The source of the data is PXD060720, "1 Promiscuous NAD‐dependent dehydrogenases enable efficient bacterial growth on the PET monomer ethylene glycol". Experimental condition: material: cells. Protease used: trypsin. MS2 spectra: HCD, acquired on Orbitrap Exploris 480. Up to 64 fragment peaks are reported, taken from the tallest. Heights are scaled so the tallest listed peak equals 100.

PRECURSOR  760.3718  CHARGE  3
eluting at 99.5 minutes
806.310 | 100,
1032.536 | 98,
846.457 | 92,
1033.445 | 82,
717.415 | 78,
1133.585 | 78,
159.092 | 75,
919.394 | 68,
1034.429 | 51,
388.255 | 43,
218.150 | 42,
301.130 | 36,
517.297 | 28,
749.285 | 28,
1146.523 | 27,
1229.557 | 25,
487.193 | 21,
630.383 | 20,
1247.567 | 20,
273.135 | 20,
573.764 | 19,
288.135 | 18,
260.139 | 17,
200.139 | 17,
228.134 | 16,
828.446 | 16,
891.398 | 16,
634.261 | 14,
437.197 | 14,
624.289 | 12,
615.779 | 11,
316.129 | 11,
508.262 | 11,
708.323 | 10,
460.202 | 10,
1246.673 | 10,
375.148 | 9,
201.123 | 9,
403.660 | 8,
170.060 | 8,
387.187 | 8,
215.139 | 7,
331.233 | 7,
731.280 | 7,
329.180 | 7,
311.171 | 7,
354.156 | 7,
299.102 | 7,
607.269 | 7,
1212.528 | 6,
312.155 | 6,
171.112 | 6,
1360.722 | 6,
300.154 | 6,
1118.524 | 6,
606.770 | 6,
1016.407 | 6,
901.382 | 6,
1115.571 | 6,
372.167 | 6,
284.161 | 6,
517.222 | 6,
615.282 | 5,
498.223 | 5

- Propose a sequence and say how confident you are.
  HYADFDGLNLTWESLEGIAK
How sure: 0.99

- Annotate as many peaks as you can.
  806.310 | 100 [b7+],
1032.536 | 98 [y9+],
846.457 | 92 [y8+],
1033.445 | 82 [b9+],
717.415 | 78 [y7+],
1133.585 | 78 [y10+],
159.092 | 75 [imm. W],
919.394 | 68 [b8+],
1034.429 | 51 [?],
388.255 | 43 [y4+],
218.150 | 42 [y2+],
301.130 | 36 [b2+],
517.297 | 28 [y5+],
749.285 | 28 [b6+],
1146.523 | 27 [b10+],
1229.557 | 25 [b11-H2O+],
487.193 | 21 [b4+],
630.383 | 20 [y6+],
1247.567 | 20 [b11+],
273.135 | 20 [a2+],
573.764 | 19 [b10++],
288.135 | 18 [int(TW)],
260.139 | 17 [int(TW-CO)],
200.139 | 17 [y2-H2O+],
228.134 | 16 [int(LN)],
828.446 | 16 [y8-H2O+],
891.398 | 16 [a8+],
634.261 | 14 [b5+],
437.197 | 14 [?],
624.289 | 12 [b11++],
615.779 | 11 [b11-NH3++],
316.129 | 11 [int(WE)],
508.262 | 11 [y9-NH3++],
708.323 | 10 [b12-H2O++],
460.202 | 10 [b8++],
1246.673 | 10 [y11+],
375.148 | 9 [b6++],
201.123 | 9 [y2-NH3+],
403.660 | 8 [b7++],
170.060 | 8 [?],
387.187 | 8 [int(SLEG)],
215.139 | 7 [int(LT)],
331.233 | 7 [y3+],
731.280 | 7 [b6-H2O+],
329.180 | 7 [int(NLT)],
311.171 | 7 [int(NLT-H2O)],
354.156 | 7 [b3-H2O+],
299.102 | 7 [?],
607.269 | 7 [?],
1212.528 | 6 [?],
312.155 | 6 [?],
171.112 | 6 [int(GL)],
1360.722 | 6 [y12+],
300.154 | 6 [int(LEG)],
1118.524 | 6 [a10+],
606.770 | 6 [?],
1016.407 | 6 [b9-NH3+],
901.382 | 6 [b8-H2O+],
1115.571 | 6 [y10-H2O+],
372.167 | 6 [b3+],
284.161 | 6 [?],
517.222 | 6 [b9++],
615.282 | 5 [b11-H2O++],
498.223 | 5 [?]